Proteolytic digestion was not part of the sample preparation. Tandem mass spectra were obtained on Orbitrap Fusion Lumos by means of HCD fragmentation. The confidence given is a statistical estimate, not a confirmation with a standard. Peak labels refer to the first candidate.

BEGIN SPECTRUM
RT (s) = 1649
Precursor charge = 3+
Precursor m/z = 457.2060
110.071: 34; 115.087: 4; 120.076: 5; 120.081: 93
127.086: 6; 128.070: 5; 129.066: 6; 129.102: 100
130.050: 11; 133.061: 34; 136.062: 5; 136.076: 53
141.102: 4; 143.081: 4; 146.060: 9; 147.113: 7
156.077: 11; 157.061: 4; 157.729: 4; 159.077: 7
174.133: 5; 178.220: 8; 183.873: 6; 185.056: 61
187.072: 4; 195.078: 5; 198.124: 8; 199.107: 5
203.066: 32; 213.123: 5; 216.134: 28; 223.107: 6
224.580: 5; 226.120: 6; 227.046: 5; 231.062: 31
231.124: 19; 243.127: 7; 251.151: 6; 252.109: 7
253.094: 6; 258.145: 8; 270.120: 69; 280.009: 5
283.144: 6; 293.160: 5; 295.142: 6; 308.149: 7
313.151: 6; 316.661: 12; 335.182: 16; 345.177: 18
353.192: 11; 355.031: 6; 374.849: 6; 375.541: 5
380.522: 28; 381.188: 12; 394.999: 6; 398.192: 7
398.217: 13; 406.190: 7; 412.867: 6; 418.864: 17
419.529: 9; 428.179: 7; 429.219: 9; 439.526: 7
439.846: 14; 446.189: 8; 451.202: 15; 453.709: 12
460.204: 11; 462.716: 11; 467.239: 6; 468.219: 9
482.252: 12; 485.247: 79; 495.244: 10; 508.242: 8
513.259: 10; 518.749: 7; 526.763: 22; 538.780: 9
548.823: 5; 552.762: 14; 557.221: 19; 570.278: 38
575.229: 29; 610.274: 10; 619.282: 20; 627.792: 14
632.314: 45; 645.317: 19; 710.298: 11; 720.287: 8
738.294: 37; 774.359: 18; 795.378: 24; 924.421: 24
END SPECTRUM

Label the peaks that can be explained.
133.061 = y1 +N, 270.120 = y2 +H, 398.217 = y3 +K, 485.247 = y4 +S, 243.127 = y4++, 632.314 = y5 +F, 316.661 = y5++, 795.378 = y6 +Y, 398.192 = y6++, 924.421 = y7 +E, 462.716 = y7++, 526.763 = y8++ +K, 570.278 = y9++ +S, 380.522 = y9+++, 627.792 = y10++ +D, 418.864 = y10+++, 231.062 = b2 +DD, 446.189 = b4 +SK, 575.229 = b5 +E, 738.294 = b6 +Y, 619.282 = b10++, 252.109 = y2-H2O, 253.094 = y2-NH3, 381.188 = y3-NH3, 467.239 = y4-H2O, 468.219 = y4-NH3, 308.149 = y5-NH3++, 453.709 = y7-H2O++, 428.179 = b4-H2O, 557.221 = b5-H2O, 720.287 = b6-H2O, 610.274 = b10-H2O++, 203.066 = a2, 710.298 = a6, 451.202 = parent-H2O+++, 198.124 = internal SK-H2O, 216.134 = internal SK, 258.145 = internal KE, 335.182 = internal SKH-H2O, 345.177 = internal SKE, 353.192 = internal SKH, 460.204 = internal DSKE, 508.242 = internal SKEY, 110.071 = imm. H, 120.081 = imm. F, 136.076 = imm. Y

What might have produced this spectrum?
{"DDSKEYFSKHN": 0.99}